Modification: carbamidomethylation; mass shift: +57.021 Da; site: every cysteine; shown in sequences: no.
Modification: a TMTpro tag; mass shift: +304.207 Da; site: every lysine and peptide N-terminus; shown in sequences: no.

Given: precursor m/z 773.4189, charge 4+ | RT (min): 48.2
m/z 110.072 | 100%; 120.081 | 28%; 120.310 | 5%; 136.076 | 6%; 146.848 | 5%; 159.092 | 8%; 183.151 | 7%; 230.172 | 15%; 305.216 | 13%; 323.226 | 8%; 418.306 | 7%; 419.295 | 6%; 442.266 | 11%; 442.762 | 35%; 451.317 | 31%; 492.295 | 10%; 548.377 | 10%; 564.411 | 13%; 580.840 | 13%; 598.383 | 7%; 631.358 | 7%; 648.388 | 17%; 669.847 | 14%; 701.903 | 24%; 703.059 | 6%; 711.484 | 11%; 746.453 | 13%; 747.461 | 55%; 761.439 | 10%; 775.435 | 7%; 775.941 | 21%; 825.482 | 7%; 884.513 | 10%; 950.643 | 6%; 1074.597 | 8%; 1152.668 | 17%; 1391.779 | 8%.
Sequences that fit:
1. KMEYLEFVCHAPSEYFK: good, 90%
Monoisotopic mass: 3089.6176 Da
Mass error: +9.3 ppm
Matched intensity: 43%
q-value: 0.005
Residues whose order the peaks leave open: K1-Y4, L5-E6, V8-A11, P12-E14
Matched peaks:
110.072  imm H
120.081  imm F
136.076  imm Y
305.216  cleaved tag
451.317  y1
580.840  b4++
598.383  y2
701.903  b6++
761.439  y3
775.435  b7++
1074.597  y6

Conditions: Sampled organism(s): Mus musculus. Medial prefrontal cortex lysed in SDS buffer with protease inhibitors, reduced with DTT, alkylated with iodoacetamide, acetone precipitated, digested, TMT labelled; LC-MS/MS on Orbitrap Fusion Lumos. Recorded for this sample: material: medial prefrontal cortex. The peptides come from proteins digested with trypsin. The instrument used was Orbitrap Fusion Lumos.